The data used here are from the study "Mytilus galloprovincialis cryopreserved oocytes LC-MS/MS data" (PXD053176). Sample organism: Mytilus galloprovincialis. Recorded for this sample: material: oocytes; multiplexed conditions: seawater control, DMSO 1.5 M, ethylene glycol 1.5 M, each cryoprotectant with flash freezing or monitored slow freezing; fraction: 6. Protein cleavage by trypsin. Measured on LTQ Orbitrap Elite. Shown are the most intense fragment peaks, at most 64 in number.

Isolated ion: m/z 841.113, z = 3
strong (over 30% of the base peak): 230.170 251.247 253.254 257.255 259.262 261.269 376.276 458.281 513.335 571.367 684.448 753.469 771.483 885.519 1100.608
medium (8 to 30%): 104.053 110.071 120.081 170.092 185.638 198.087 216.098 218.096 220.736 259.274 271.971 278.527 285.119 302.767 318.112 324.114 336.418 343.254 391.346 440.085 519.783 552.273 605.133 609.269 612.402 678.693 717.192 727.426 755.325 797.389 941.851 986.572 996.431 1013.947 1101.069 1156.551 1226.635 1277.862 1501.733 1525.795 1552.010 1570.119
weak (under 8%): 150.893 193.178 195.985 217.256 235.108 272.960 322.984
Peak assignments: 104.053: M immonium | 110.071: H immonium | 120.081: F immonium | 198.087: int(NT-18) | 216.098: int(NT) | 230.170: cleaved tag | 318.112: int(AMD) | 343.254: b1 | 376.276: y1 | 458.281: b2 | 513.335: y2 | 571.367: b3 | 612.402: y3 | 684.448: b4 | 727.426: y4 | 753.469: b5-18 | 771.483: b5 | 885.519: b6 | 986.572: b7 | 1100.608: b8
Top candidate: [TMT6plex]-LDLLSNTNMVDFAMDVHK[TMT6plex]
Confidence: confident, 99%
Mods: a TMT 6/10/11-plex tag on the N-terminus and a TMT 6/10/11-plex tag on K18
Formula: C105[13C]8H183N25[15N]2O33S2
Intensity explained: 52%
Bonds covered: 12 of 17
Protein's organism: Mytilus galloprovincialis
Measured neutral mass: 2520.317 Da
Residues whose order the peaks leave open: M9-M14